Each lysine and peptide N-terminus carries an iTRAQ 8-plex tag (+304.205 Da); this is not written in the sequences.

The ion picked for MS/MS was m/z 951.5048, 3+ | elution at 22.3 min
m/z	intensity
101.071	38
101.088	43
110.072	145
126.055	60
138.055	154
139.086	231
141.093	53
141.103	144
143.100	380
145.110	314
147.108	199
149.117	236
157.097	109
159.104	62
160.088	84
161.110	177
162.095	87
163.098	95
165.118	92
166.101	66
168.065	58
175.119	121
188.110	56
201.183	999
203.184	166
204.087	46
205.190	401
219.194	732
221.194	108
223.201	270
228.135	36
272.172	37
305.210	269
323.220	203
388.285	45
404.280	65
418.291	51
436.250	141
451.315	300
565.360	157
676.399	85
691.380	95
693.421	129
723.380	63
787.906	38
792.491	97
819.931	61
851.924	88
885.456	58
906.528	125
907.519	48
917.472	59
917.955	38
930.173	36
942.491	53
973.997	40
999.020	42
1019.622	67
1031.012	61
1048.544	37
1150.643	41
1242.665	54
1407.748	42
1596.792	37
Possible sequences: {"MSM[Oxidation]KEVDEQMLNVQNK": "85%", "M[Oxidation]SMKEVDEQMLNVQNK": "15%"}
Mods: oxidation on M3
Chemical formula: C99[13C]21H206N31[15N]3O38S3
Error: -3.0 ppm
Cleavages seen: 10 of 15
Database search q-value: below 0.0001
Measured neutral mass: 2851.493 Da
Order not shown by the fragments: S2-D7
Fragment matches (best match):
101.071	38	Q immonium
101.088	43	unknown
110.072	145	unknown
126.055	60	unknown
138.055	154	unknown
139.086	231	unknown
141.093	53	unknown
141.103	144	unknown
143.100	380	unknown
145.110	314	unknown
147.108	199	unknown
149.117	236	unknown
157.097	109	unknown
159.104	62	unknown
160.088	84	unknown
161.110	177	unknown
162.095	87	unknown
163.098	95	unknown
165.118	92	unknown
166.101	66	unknown
168.065	58	unknown
175.119	121	unknown
188.110	56	unknown
201.183	999	unknown
203.184	166	unknown
204.087	46	unknown
205.190	401	unknown
219.194	732	unknown
221.194	108	unknown
223.201	270	unknown
228.135	36	unknown
272.172	37	unknown
305.210	269	cleaved tag
323.220	203	unknown
388.285	45	unknown
404.280	65	unknown
418.291	51	unknown
436.250	141	b1
451.315	300	y1
565.360	157	y2
676.399	85	y3-17
691.380	95	unknown
693.421	129	y3
723.380	63	b7(2+)
787.906	38	b8(2+)
792.491	97	y4
819.931	61	unknown
851.924	88	b9(2+)
885.456	58	unknown
906.528	125	y5
907.519	48	unknown
917.472	59	b10(2+)
917.955	38	unknown
930.173	36	precursor-64(3+)
942.491	53	unknown
973.997	40	b11(2+)
999.020	42	unknown
1019.622	67	y6
1031.012	61	b12(2+)
1048.544	37	unknown
1150.643	41	y7
1242.665	54	unknown
1407.748	42	y9
1596.792	37	unknown

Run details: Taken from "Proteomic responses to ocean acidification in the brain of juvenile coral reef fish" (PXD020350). The sample derives from Acanthochromis polyacanthus. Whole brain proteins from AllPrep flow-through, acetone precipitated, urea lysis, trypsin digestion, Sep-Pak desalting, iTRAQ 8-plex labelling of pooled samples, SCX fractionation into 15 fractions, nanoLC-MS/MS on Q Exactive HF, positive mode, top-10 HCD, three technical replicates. Recorded for this sample: material: whole brain; time: juvenile, 5 weeks old; extract: protein, tryptic peptides, SCX fractionated; mixed channels: control and elevated CO2 (short-term, long-term, inter-generational) for sensitive and tolerant parental phenotypes. Protease: trypsin. MS/MS acquired on Q Exactive HF.